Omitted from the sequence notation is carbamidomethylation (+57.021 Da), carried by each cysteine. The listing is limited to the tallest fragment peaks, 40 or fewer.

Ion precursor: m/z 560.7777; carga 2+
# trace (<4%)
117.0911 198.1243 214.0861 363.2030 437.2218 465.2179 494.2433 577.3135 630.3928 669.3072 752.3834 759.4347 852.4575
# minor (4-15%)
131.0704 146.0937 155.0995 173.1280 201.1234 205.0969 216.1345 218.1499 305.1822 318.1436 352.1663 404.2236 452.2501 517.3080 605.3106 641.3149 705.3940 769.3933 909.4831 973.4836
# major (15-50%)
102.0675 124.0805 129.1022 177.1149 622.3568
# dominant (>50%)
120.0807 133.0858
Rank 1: FGFM(+15.99)GLFSKA, probability 99%
Elemental formula: C54H77N11O13S; Theoretical neutral mass: 1119.5423 Da; Mass error: -1.3 ppm; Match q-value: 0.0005; Protein: Dihydrolipoyllysine-residue succinyltransferase component of 2-oxoglutarate dehydrogenase complex, mitochondrial (KGD2, P19262); Taxon: Saccharomyces cerevisiae; Specificity: one end was not made by the enzyme
Fragment matches: 120.08 imm. F, 201.12 y2-NH3, 205.10 b2, 218.15 y2, 305.18 y3, 352.17 b3, 363.20 int. FSK, 452.25 y4, 465.22 int. FM(+15.99)GL, 605.31 b6-CH4SO, 622.36 y6, 641.31 a6, 669.31 b6, 705.39 y7-CH4SO, 769.39 y7, 852.46 y8-CH4SO, 909.48 y9-CH4SO, 973.48 y9

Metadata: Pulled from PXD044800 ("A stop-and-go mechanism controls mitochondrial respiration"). The material is from Saccharomyces cerevisiae. Cleavage enzyme: trypsin. Note that the instrument was Orbitrap Exploris 480.